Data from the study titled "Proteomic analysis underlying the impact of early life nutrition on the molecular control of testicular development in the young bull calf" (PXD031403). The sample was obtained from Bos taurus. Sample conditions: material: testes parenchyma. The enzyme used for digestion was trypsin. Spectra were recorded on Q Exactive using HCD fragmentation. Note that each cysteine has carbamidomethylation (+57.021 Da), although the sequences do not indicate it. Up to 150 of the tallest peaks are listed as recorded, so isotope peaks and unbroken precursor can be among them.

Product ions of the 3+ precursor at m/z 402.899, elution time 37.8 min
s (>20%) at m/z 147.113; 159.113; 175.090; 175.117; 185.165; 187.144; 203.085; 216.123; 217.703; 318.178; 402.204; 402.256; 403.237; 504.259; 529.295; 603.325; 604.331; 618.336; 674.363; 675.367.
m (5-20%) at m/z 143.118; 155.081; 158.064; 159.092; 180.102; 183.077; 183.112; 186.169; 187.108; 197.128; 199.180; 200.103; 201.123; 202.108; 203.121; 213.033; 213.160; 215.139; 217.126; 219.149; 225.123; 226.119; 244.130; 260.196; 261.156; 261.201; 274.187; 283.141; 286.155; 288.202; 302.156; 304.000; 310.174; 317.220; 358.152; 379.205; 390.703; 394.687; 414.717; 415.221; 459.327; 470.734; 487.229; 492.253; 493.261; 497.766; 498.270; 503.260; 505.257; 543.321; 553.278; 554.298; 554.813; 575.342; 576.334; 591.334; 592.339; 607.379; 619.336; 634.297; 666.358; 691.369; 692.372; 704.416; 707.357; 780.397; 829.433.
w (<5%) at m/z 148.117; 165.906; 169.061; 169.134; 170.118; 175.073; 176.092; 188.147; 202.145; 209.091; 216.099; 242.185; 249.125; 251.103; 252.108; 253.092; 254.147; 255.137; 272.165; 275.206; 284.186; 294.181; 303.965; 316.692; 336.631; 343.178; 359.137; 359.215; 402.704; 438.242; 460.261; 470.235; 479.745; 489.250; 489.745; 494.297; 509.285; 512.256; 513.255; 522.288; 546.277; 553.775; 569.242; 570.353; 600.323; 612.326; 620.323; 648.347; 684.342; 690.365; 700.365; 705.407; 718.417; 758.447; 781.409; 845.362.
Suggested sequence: VLTLNHPDAVK
Certainty: 98%
Molecular formula: C54H91N15O16 | Monoisotopic mass: 1205.6768 Da | Share of listed intensity explained: 13% | Bond coverage: 6 of 10 | Species: Bos taurus | Precursor neutral mass: 1205.675 Da | Order not fixed by the main ion series: V1-L2, T3-L4, P7-D8, A9-V10
Fragment assignments: 147.11 is y1, 148.12 is y1 iso1, 159.11 is y3 2+, 185.17 is a2, 186.17 is a2 iso1, 213.16 is b2, 317.22 is y3, 390.70 is y7 2+, 438.24 is y8-H2O 2+, 489.25 is y9-NH3 2+, 497.77 is y9 2+, 498.27 is y9 2+ iso1, 522.29 is b10-NH3 2+, 529.30 is y5, 648.35 is y6-H2O, 666.36 is y6, 780.40 is y7